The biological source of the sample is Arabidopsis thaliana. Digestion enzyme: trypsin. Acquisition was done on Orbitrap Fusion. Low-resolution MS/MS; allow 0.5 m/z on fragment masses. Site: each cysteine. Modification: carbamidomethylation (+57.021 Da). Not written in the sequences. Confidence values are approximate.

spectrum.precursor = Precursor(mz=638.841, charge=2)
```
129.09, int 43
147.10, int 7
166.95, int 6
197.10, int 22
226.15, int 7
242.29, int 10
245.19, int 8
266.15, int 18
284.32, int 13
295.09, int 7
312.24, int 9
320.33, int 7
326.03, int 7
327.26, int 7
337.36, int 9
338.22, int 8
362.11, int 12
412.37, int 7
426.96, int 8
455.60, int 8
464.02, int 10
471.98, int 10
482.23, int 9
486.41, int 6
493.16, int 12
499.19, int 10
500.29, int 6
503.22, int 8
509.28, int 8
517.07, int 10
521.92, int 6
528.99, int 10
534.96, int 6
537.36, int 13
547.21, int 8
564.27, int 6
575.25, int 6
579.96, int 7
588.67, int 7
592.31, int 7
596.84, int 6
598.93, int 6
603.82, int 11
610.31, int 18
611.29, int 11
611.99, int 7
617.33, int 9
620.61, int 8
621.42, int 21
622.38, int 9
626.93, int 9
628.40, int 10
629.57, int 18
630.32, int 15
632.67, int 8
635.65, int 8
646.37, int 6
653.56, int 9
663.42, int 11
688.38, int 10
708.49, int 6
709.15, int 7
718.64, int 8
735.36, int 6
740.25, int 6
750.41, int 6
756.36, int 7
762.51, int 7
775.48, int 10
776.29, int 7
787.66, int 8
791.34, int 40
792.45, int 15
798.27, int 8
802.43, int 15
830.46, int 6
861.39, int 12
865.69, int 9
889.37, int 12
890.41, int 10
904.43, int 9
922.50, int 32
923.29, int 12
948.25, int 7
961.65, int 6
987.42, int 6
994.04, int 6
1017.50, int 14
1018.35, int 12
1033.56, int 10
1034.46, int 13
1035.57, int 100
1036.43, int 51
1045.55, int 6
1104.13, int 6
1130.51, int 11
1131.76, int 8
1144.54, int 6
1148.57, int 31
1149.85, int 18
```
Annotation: 147.10 is y1 +K | 284.32 is y2 +H | 412.37 is y3 +Q | 499.19 is y4 +S | 628.40 is y5 +E | 791.34 is y6 +Y | 922.50 is y7 +M | 1035.57 is y8 +L | 1148.57 is y9 +I | 242.29 is b2 +KI | 486.41 is b4 +LM | 865.69 is b7 +YES | 1130.51 is b9 +QH | 129.09 is y1-H2O | 266.15 is y2-H2O | 482.23 is y4-NH3 | 610.31 is y5-H2O | 904.43 is y7-H2O | 1017.50 is y8-H2O | 337.36 is b3-H2O | 792.45 is y6 13C | 1036.43 is y8 13C
Suggested sequence: KILMYESQHK
Chance of being right: 0.99
Elemental formula: C57H93N15O16S
Theoretical neutral mass: 1275.6645 Da
Bond coverage: 9 of 9
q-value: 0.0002
Stretches of unproven order: none